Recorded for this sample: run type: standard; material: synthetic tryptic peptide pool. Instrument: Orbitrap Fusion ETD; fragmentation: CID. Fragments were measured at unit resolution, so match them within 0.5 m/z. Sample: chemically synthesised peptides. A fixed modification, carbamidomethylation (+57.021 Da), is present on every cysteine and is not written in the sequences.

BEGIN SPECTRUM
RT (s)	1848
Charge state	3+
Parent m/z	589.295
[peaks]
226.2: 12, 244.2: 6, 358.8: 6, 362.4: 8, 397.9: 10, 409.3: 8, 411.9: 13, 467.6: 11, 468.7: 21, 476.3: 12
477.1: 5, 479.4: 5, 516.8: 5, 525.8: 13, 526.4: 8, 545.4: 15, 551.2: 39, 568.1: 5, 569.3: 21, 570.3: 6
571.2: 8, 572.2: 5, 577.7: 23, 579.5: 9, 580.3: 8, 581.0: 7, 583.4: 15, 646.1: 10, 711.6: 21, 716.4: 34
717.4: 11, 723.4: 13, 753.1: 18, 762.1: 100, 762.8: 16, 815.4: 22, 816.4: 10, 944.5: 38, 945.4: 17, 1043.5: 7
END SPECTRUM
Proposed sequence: DKTIQHVEVFCYAR, 0.99
Modifications: only the fixed ones
Elemental formula: C78H120N22O23S
Backbone bonds with an ion: 8 of 13
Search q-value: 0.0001
Measured neutral mass: 1764.863 Da
Residues the ladder does not order: D1-K2, I4-H6, Y12-R14
Ion assignments: 762.1 is y12(2+), 551.2 is y4-H2O or y13(3+), 944.5 is y7, 716.4 is y5, 815.4 is y6, 711.6 is y11(2+), 569.3 is y4, 753.1 is y12-H2O(2+), 945.4 is y7 isotope, 583.4 is precursor-H2O(3+), 723.4 is b6, 525.8 is b9(2+), 411.9 is b7(2+), 476.3 is b8(2+), 226.2 is b2-H2O, 717.4 is y5 isotope, 816.4 is y6 isotope, 409.3 is y3, 362.4 is b6(2+), 1043.5 is y8, 358.8 is y5(2+), 244.2 is b2, 570.3 is y4 isotope, 516.8 is b9-H2O(2+)